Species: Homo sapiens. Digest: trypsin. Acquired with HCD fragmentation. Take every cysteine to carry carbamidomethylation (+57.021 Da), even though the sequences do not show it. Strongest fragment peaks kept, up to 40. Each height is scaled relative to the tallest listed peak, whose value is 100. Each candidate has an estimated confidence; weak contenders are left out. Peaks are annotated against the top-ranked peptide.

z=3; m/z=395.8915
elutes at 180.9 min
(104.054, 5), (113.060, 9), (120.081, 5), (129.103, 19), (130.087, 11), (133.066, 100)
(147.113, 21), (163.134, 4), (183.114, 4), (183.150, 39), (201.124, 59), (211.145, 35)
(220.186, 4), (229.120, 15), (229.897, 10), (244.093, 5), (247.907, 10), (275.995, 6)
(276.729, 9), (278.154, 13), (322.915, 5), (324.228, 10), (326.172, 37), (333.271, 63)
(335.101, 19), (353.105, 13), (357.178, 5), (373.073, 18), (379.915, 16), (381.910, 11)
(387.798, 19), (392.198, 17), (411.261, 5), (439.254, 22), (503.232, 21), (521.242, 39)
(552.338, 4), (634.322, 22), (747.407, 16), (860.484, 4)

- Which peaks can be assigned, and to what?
  147.113 is y(1) +K; 278.154 is y(2) +M; 392.198 is y(3) +N; 521.242 is y(4) +E; 634.322 is y(5) +I; 747.407 is y(6) +L; 860.484 is y(7) +L; 229.120 is b(2) +DL; 326.172 is b(3) +P; 439.254 is b(4) +L; 552.338 is b(5) +L; 129.103 is y(1)-H2O; 130.087 is y(1)-NH3; 503.232 is y(4)-H2O; 201.124 is a(2); 411.261 is a(4); 183.150 is int. LP-CO; 211.145 is int. LP; 244.093 is int. EN; 324.228 is int. LPL; 357.178 is int. IEN; 104.054 is M immonium

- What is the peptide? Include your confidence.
  DLPLLIENMK (prob. 99%)